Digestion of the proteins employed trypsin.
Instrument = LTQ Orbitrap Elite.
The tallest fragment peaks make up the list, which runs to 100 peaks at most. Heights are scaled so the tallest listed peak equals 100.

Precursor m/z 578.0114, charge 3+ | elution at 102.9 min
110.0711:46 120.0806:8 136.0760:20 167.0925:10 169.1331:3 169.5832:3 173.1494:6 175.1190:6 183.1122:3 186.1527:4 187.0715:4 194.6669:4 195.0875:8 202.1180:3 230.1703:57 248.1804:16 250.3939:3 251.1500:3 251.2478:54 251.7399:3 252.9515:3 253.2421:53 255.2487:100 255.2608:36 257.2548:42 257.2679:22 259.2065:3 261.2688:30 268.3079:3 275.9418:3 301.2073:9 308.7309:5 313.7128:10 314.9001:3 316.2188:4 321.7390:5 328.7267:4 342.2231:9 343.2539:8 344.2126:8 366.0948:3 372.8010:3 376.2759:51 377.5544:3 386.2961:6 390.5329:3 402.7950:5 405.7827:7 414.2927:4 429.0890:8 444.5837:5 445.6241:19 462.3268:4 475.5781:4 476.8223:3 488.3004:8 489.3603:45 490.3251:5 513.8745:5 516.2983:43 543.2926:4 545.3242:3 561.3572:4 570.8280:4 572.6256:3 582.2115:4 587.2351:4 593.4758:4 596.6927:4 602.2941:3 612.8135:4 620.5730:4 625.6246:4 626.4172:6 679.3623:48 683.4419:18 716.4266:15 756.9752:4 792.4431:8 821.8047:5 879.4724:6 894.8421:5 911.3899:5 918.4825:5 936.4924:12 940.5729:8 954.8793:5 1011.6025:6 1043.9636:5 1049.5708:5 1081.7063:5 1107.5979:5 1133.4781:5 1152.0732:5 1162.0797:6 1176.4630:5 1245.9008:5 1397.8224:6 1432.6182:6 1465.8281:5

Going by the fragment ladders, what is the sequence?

The precursor ion at m/z 578.0114 carries charge 3+, so its neutral mass is 1731.012 Da.

Here is the y series, read from the C-terminus and starting from water plus a proton (19.018):
y1 376.2759: +357.2581 = K(+229.16)
y2 489.3603: +113.0844 = L/I
y3 626.4172: +137.0569 = H
y4 683.4419: +57.0247 = G
y? 940.5729: +257.1310 = a gap (could be A + W, or R + T, in either order)
Step from the final y ion to the whole peptide (MH+): 791.45 = a gap of unknown composition

In the b series, reading runs from the N-terminus and begins at a proton (1.007):
b1 344.2126: +343.2053 = N with the terminal +229.16
b3 516.2983: +172.0857 = a gap (could be A + T, in either order)
b4 679.3623: +163.0640 = Y
b5 792.4431: +113.0808 = L/I
b6 879.4724: +87.0293 = S
b7 936.4924: +57.0200 = G
b8 1049.5708: +113.0784 = L/I

Together the steps give [+229.1629]-N<gap 172.0857>YLSGLGHLK[+229.1629], with each open stretch written as its mass. Mass does not tell L from I, so L stands for either.

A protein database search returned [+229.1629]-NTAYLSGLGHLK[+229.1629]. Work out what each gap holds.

172.0857 = TA (calculated 172.085)
Total: 1731.008 Da calculated, 1731.012 Da from the precursor.

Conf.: confident
Ion assignments: 110.0711 is immonium H, 136.0760 is immonium Y, 230.1703 is tag ion, 313.7128 is y3^2+, 316.2188 is a1, 342.2231 is y4^2+, 344.2126 is b1, 376.2759 is y1, 488.3004 is a3, 489.3603 is y2, 516.2983 is b3, 626.4172 is y3, 679.3623 is b4, 683.4419 is y4, 792.4431 is b5, 879.4724 is b6, 918.4825 is b7-H2O, 936.4924 is b7, 940.5729 is y7, 1049.5708 is b8